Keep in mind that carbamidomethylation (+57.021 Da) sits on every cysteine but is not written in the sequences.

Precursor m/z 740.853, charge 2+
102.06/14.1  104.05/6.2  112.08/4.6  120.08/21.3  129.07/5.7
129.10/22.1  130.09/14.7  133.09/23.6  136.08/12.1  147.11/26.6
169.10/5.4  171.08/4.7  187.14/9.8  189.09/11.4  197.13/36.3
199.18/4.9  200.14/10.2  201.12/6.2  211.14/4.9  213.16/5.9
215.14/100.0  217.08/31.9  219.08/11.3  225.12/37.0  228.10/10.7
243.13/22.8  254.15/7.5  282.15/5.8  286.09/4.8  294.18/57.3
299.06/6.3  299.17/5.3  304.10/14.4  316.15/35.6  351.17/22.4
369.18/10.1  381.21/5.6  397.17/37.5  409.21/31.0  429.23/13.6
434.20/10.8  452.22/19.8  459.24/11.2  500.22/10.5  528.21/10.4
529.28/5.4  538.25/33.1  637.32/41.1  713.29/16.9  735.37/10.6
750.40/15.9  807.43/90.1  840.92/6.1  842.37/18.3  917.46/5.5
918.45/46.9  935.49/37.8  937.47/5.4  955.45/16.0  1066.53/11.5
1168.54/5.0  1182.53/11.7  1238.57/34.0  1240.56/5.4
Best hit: ELGN[+0.9840]MQGLVEDFK (confident, 99%)
Theoretical neutral mass: 1479.6915 Da
Share of listed intensity explained: 63%
Cleavages seen: 10 of 12
Order taken from the database: E1-L2, G3-N4
Annotated peaks: 147.11 y1, 294.18 y2, 409.21 y3, 538.25 y4, 637.32 y5, 750.40 y6, 807.43 y7, 935.49 y8, 1066.53 y9, 1238.57 y11, 243.13 b2, 129.10 y1-H2O, 130.09 y1-NH3, 918.45 y8-NH3, 459.24 y8-H2O 2+, 225.12 b2-H2O, 282.15 b3-H2O, 397.17 b4-H2O, 528.21 b5-H2O, 102.06 a1, 215.14 a2, 213.16 LV internal, 299.17 QGL internal, 304.10 GN[+0.9840]M internal, 104.05 immonium M, 120.08 immonium F

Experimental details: Sample from Homo sapiens. Experimental condition: material: colorectal tissue, microdissected cells (FFPE); clinical group: cancer. Tandem mass spectra were obtained by HCD.